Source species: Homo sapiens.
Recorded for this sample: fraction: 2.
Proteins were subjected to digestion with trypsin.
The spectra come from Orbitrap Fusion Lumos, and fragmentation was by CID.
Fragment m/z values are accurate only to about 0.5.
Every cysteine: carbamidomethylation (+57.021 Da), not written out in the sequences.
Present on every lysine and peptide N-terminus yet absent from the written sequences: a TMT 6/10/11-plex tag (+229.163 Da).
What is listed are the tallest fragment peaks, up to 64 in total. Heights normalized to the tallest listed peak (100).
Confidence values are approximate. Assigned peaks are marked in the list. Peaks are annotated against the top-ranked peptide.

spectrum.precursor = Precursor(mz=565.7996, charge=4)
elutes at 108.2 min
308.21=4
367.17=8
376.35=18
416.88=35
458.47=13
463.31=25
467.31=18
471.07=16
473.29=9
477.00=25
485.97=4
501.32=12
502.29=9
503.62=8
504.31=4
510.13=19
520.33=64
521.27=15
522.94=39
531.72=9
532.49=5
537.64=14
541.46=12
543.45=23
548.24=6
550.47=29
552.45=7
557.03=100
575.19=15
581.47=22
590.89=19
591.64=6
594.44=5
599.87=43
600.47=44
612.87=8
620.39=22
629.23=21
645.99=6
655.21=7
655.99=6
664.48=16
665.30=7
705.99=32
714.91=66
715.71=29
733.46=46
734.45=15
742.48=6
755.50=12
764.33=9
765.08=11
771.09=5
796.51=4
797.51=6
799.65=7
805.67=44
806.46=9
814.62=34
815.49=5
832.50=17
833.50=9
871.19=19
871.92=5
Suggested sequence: unassigned
Precursor neutral mass: 2259.169 Da